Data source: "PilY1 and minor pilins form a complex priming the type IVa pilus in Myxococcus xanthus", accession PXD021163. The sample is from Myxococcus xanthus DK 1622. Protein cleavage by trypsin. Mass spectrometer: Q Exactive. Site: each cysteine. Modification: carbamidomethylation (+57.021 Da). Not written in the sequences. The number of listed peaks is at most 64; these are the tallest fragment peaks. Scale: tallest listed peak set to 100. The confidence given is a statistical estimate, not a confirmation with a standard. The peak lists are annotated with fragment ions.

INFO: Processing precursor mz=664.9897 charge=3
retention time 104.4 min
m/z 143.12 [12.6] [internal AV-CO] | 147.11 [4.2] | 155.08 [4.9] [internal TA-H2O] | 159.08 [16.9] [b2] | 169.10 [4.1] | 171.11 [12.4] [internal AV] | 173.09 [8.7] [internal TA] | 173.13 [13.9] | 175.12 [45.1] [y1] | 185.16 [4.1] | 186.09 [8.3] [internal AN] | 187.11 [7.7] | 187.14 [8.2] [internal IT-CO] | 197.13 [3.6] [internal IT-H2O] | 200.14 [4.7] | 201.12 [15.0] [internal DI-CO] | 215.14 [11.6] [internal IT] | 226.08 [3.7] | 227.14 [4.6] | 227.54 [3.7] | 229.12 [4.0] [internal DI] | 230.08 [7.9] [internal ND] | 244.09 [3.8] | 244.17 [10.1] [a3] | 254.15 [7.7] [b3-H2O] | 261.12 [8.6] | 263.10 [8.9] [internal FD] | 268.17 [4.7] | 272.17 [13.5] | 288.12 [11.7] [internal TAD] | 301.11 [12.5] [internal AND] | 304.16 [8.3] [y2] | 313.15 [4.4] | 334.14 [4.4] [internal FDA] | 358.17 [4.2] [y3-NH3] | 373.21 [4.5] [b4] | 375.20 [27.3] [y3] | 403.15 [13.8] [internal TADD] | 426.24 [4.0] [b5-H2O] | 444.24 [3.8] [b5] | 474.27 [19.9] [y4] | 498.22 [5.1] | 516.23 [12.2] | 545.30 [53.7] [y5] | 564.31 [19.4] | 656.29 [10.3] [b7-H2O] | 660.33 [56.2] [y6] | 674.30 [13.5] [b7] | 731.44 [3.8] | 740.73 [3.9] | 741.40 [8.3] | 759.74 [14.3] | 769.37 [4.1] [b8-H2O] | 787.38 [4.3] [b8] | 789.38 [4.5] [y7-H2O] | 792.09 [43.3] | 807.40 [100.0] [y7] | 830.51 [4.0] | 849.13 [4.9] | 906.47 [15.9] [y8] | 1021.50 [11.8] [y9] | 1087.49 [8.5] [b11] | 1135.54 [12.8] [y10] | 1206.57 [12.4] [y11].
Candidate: SAITADDIANDVFDAVAER, probability 99%
Modified residues: none | Formula: C84H133N23O33 | Calculated mass: 1991.9436 Da | Precursor mass error: +1.8 ppm | Protein match: Oxidoreductase, short chain dehydrogenase/reductase family (MXAN_5896, Q1CZZ0) | Protein positions: 211-229 | Measured neutral mass: 1991.947 Da | Stretches of unproven order: S1-A2, I3-T4